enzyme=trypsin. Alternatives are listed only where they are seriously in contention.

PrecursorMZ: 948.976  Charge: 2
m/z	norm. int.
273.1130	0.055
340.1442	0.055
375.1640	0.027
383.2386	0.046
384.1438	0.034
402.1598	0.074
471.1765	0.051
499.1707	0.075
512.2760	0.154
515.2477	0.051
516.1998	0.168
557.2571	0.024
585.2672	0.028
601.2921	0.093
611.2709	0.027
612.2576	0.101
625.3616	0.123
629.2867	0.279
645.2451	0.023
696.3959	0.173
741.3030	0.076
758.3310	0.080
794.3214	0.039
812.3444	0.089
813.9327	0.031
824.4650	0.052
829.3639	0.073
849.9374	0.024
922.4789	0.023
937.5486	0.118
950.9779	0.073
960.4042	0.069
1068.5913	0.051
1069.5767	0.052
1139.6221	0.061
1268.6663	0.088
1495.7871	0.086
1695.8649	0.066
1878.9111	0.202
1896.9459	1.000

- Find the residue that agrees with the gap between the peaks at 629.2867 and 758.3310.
  The gap equals 129.0443 and corresponds to glutamate (E), which has a residue mass of 129.0426.

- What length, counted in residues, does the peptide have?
  Residue count: 17.

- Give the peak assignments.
  383.2386 → y3
384.1438 → b4-H2O
402.1598 → b4
499.1707 → b5-NH3
512.2760 → y4
516.1998 → b5
601.2921 → a6
611.2709 → b6-H2O
612.2576 → b6-NH3
625.3616 → y5
629.2867 → b6
696.3959 → y6
741.3030 → b7-NH3
758.3310 → b7
812.3444 → b8-NH3
824.4650 → y7
829.3639 → b8
937.5486 → y8
960.4042 → b9
1068.5913 → y9
1139.6221 → y10
1268.6663 → y11
1495.7871 → y13
1695.8649 → y15
1896.9459 → precursor

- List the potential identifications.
  * NSAENIEAMLQAIEHVK | confident

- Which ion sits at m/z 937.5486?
  Peak m/z 937.5486 -> y8: the last 8 residues (LQAIEHVK), charge 1+.

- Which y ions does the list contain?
  y3, y4, y5, y6, y7, y8, y9, y10, y11, y13 and y15.